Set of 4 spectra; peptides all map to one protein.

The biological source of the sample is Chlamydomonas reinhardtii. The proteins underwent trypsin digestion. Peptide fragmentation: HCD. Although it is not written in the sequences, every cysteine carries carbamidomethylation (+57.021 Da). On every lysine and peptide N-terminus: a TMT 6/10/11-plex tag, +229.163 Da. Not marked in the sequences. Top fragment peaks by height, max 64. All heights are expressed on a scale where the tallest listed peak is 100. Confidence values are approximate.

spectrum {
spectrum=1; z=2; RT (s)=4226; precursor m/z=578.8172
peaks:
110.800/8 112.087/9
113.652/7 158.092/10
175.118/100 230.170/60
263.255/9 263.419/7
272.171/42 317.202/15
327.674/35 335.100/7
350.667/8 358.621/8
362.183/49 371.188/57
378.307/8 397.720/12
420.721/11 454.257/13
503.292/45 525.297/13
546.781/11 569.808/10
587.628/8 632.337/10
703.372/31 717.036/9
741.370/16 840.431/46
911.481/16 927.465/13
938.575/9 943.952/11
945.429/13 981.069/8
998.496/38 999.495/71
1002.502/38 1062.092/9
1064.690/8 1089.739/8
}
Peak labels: 112.09: R-NH3 immonium; 158.09: y1-NH3; 175.12: y1; 230.17: tag ion; 317.20: b1; 327.67: b4++; 362.18: b5-H2O++; 371.19: b5++; 420.72: b6++; 454.26: b2; 503.29: y5; 525.30: b3; 569.81: prec-H2O++; 632.34: y6; 703.37: y7; 741.37: b5; 840.43: b6; 911.48: b7
Possible peptides:
#1 SHAESVAAR [99%]

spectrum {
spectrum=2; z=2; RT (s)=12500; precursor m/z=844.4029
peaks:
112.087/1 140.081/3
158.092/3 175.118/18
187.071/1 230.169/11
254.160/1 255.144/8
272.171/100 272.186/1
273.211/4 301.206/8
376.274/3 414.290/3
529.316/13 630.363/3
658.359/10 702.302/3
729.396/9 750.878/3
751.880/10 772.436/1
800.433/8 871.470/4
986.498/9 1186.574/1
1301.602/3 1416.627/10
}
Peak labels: 112.09: R-NH3 immonium; 158.09: y1-NH3; 175.12: y1; 187.07: AD internal; 230.17: tag ion; 254.16: y2-H2O; 255.14: y2-NH3; 272.17: y2; 273.21: a1; 301.21: b1; 414.29: b2; 529.32: b3; 630.36: a4; 658.36: b4; 702.30: y6; 729.40: b5; 772.44: a6; 800.43: b6; 871.47: b7; 986.50: b8; 1186.57: b10; 1301.60: b11; 1416.63: b12
Possible peptides:
#1 ALDEAAADAEDDPR [99%]

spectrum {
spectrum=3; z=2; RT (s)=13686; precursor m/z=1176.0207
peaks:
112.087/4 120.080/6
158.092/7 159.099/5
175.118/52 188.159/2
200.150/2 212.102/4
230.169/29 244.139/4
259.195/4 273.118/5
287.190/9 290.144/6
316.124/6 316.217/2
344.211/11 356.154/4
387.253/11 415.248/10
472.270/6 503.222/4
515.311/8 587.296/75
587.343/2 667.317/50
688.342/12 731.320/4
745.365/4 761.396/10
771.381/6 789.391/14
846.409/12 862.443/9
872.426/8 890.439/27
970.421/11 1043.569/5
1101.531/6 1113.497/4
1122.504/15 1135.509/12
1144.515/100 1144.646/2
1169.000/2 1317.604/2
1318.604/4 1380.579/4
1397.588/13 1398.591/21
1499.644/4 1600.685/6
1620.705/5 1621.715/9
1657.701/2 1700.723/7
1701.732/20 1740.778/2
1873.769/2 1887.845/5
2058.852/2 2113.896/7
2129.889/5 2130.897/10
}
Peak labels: 112.09: R-NH3 immonium; 120.08: F immonium; 158.09: y1-NH3; 175.12: y1; 230.17: tag ion; 259.20: a1; 273.12: y2-NH3; 287.19: b1; 290.14: y2; 316.22: a2; 344.21: b2; 387.25: a3; 415.25: b3; 472.27: b4; 587.30: b5; 667.32: y5-CH4SO; 688.34: b6; 731.32: y5; 761.40: a7; 771.38: b7-H2O; 789.39: b7; 862.44: a8; 872.43: b8-H2O; 890.44: b8; 970.42: y8-CH4SO; 1101.53: b10; 1317.60: b12; 1397.59: y12-CH4SO; 1398.59: y12-CH4SO isotope; 1620.71: b15; 1700.72: y15-CH4SO
Possible peptides:
#1 GGAGDTTTPNSETSDFFM(+15.99)DR [99%]

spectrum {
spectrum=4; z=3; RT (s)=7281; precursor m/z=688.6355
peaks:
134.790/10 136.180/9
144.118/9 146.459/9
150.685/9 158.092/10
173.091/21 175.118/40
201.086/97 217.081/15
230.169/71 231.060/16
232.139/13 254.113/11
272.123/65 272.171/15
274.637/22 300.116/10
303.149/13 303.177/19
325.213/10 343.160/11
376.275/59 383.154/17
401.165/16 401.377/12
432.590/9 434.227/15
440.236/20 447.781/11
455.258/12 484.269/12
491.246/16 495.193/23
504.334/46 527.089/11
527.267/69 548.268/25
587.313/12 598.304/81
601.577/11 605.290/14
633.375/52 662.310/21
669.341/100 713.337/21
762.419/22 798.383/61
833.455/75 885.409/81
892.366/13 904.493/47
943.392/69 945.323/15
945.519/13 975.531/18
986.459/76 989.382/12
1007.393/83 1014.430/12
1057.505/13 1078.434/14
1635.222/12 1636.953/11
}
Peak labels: 158.09: y1-NH3; 173.09: AT internal; 175.12: y1; 201.09: EA internal; 217.08: SE internal; 230.17: tag ion; 231.06: DD internal; 232.14: y2; 254.11: EAA-H2O internal; 272.12: EAA internal; 303.18: y3; 434.23: b2; 440.24: y4; 484.27: b4-CH4SO; 491.25: b3; 527.27: y5; 548.27: b4; 598.30: y6; 605.29: b5; 662.31: b6; 669.34: y7; 713.34: b7-CH4SO; 798.38: y8; 885.41: y9; 892.37: b8; 943.39: b9-CH4SO; 986.46: y10; 989.38: b9-H2O; 1007.39: b9; 1014.43: b10-CH4SO; 1057.51: y11; 1078.43: b10
Possible peptides:
#1 GM(+15.99)GGGGDDDATSEAASHAGR [99%]

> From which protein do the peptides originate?
Dynein axonemal intermediate chain 4 (BOP5, Q5XPS1).

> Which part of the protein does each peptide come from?
GGAGDTTTPNSETSDFFMDR (101-120), ALDEAAADAEDDPR (298-311), GMGGGGDDDATSEAASHAGR (464-483), SHAESVAAR (498-506).

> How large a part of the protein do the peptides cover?
Covered: 63 of 1057 residues = 6%.